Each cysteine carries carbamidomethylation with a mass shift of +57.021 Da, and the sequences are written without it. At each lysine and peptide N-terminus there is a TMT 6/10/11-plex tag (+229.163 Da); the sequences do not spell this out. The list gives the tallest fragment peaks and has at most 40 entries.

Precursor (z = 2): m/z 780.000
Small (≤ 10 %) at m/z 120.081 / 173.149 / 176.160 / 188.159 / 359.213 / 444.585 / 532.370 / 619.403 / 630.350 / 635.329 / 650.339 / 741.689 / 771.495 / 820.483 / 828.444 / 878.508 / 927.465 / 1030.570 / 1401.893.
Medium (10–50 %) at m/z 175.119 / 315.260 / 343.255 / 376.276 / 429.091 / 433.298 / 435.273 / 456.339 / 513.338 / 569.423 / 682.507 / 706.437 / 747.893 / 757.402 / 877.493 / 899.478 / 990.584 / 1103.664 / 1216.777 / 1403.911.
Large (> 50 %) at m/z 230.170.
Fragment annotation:
ion	m/z
cleaved tag	230.170
b1	343.255
b2	456.339
b3	569.423
y7	877.493
a1	315.260
y8	990.584
y1	376.276
y2	433.298
b4	682.507
y9	1103.664
y5	706.437
y3	532.370
y4	619.403
precursor-NH3++	771.495
y6	820.483
Candidate: ILIIGNSSVGK
ID confidence: 35%
Alternatives: LLIIGNSSVGK [30%]; LLLIGNSSVGK [30%]
I/L variants: identical fragment masses.
Neutral mass: 1557.985 Da

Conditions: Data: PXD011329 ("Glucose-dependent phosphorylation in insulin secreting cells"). Organism: Rattus norvegicus. Sample details: strain: INS-1E; material: cell lysate; medium: Krebs-Ringer bicarbonate HEPES buffer; multiplexed conditions: high glucose 16.7 mM and low glucose 2.5 mM at 5, 30 and 60 min. Digestion: trypsin. The instrument was LTQ Orbitrap Elite.